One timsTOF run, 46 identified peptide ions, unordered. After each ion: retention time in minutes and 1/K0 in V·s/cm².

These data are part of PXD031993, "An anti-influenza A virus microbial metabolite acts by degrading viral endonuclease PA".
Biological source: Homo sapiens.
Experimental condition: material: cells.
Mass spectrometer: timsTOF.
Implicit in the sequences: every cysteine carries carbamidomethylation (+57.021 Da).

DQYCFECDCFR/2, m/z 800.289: 44.7 min, 1/K0 1.031
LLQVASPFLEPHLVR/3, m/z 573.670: 68.3 min, 1/K0 0.915
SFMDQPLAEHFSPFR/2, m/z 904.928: 68.6 min, 1/K0 1.122
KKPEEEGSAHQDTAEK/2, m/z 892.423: 4.9 min, 1/K0 1.074
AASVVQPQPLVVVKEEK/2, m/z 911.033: 40.8 min, 1/K0 1.149
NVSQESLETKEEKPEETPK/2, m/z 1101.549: 13.0 min, 1/K0 1.199
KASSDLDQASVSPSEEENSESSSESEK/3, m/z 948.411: 16.7 min, 1/K0 0.985
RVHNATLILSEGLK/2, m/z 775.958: 33.6 min, 1/K0 1.068
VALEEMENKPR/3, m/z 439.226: 19.8 min, 1/K0 0.775
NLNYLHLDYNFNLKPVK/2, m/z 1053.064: 63.5 min, 1/K0 1.286
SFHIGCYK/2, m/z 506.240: 24.0 min, 1/K0 0.850
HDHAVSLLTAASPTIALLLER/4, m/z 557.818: 82.2 min, 1/K0 0.925
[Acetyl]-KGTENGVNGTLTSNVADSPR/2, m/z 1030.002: 28.2 min, 1/K0 1.182
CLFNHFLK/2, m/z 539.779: 44.9 min, 1/K0 0.900
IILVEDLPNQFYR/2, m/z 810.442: 74.4 min, 1/K0 1.051
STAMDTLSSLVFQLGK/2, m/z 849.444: 87.9 min, 1/K0 1.092
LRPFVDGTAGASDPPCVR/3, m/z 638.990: 37.6 min, 1/K0 0.850
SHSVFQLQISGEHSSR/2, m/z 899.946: 32.4 min, 1/K0 1.110
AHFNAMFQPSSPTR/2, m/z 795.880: 34.1 min, 1/K0 1.044
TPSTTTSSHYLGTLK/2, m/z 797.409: 25.1 min, 1/K0 1.090
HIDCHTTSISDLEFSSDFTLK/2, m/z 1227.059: 61.7 min, 1/K0 1.326
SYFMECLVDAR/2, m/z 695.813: 63.6 min, 1/K0 0.999
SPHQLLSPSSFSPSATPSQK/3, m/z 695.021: 40.3 min, 1/K0 0.894
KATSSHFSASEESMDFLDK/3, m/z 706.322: 38.9 min, 1/K0 0.891
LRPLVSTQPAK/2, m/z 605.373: 19.1 min, 1/K0 0.942
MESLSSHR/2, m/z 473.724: 7.8 min, 1/K0 0.809
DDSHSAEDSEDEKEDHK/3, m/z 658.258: 6.4 min, 1/K0 0.870
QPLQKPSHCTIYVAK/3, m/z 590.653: 17.1 min, 1/K0 0.902
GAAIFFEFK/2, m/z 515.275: 69.0 min, 1/K0 0.845
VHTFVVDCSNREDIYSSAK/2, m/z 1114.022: 31.2 min, 1/K0 1.294
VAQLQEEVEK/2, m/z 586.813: 20.2 min, 1/K0 0.935
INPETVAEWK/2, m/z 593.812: 42.8 min, 1/K0 0.900
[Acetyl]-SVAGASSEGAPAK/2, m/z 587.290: 12.9 min, 1/K0 0.907
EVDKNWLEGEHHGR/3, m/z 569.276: 15.5 min, 1/K0 0.865
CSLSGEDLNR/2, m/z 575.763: 17.4 min, 1/K0 0.890
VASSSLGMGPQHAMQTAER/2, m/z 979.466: 27.4 min, 1/K0 1.189
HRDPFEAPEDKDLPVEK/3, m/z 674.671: 28.4 min, 1/K0 0.904
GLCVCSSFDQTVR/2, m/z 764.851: 43.1 min, 1/K0 1.031
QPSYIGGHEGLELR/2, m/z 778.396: 35.5 min, 1/K0 1.067
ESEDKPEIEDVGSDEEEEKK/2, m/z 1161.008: 17.2 min, 1/K0 1.226
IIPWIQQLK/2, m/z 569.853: 68.9 min, 1/K0 0.904
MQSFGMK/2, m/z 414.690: 22.2 min, 1/K0 0.775
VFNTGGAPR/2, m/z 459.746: 14.2 min, 1/K0 0.817
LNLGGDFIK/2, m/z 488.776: 51.7 min, 1/K0 0.845
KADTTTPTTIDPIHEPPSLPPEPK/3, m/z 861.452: 45.5 min, 1/K0 0.999
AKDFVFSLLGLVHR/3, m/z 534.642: 79.5 min, 1/K0 0.861